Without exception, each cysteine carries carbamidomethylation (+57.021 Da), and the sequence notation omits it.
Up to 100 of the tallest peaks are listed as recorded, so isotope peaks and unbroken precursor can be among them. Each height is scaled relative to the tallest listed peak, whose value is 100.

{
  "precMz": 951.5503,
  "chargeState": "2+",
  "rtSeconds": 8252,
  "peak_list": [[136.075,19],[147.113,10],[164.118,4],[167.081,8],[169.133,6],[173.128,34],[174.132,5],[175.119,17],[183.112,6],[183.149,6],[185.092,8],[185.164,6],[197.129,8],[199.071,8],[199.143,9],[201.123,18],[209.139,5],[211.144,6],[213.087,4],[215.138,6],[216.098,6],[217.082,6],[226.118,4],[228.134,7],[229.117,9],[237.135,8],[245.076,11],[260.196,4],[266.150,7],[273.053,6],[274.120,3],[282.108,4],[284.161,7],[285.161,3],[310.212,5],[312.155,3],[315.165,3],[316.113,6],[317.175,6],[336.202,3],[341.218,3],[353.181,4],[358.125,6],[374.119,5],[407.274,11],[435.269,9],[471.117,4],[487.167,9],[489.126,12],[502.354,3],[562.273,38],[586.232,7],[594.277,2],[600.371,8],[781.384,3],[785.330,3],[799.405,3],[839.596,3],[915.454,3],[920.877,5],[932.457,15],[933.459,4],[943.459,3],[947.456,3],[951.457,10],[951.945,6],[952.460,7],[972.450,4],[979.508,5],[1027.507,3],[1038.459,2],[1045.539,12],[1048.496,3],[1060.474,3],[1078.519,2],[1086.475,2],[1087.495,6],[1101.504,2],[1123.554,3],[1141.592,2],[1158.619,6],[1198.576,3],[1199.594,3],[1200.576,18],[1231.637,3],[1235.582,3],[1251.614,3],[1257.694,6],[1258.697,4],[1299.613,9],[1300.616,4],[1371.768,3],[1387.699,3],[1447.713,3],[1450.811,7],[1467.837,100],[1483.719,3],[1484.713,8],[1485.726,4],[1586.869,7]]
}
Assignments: 175.119 y1 +R, 562.273 y4 +HYS, 932.457 y8, 1045.539 y9 +L, 1158.619 y10 +L, 1257.694 y11 +V, 1467.837 y13 +PL, 199.143 b2 +VV, 435.269 b4 +VH, 1141.592 y10-NH3, 1450.811 y13-NH3, 1586.869 y14-H2O, 407.274 a4, 310.212 int. PLV, 336.202 int. VVH, 136.075 immonium Y, 933.459 y8 iso1, 1258.697 y11 iso1
Call: VVVHPLVLLGVVDHYSR, probability 0.99
Chemical formula: C89H144N24O22; Calculated mass: 1901.0887 Da; Explained intensity: 37%; Order not fixed by the main ion series: V3-H4, P5-L6, G10-D13, H14-S16

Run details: Organism(s): Schistosoma mansoni. Sample conditions: material: male posterior third (back end); time: adult, 45 days after mouse infection; sex: male. Cleaved with trypsin.